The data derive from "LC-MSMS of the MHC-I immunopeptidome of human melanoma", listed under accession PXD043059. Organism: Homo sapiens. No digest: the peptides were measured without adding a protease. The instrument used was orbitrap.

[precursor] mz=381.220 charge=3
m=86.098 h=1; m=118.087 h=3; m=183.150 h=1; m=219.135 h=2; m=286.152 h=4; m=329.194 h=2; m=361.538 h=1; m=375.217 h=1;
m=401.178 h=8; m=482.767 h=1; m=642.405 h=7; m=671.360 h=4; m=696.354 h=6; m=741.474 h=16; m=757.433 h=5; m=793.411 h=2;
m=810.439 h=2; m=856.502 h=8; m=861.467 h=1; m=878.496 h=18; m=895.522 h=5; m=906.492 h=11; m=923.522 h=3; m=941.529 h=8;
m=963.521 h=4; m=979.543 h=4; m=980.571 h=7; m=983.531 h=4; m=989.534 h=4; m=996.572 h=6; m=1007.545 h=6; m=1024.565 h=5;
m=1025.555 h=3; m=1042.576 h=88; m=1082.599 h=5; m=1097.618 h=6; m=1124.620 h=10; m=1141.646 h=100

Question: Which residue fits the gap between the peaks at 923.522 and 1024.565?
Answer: The step is 101.043; threonine (T) has residue mass 101.048 and matches it.

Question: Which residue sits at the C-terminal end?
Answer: The residue is valine (V).

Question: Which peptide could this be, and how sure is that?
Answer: REDRRPITV
Estimated confidence: firm

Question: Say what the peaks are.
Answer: 1141.646: precursor, 741.474: y6, 906.492: b7-NH3, 856.502: y7, 401.178: b3, 1007.545: b8-NH3, 996.572: a8, 696.354: b5-NH3, 895.522: a7, 1024.565: b8, 286.152: b2, 118.087: y1, 923.522: b7, 219.135: y2, 793.411: b6-NH3, 810.439: b6, 86.098: imm L/I, 375.217: precursor-H2O^3

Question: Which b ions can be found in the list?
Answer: b2, b3, b6, b7 and b8.

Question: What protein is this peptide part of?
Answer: DENN domain-containing protein 1A (DENND1A, Q8TEH3), residues 484 to 492.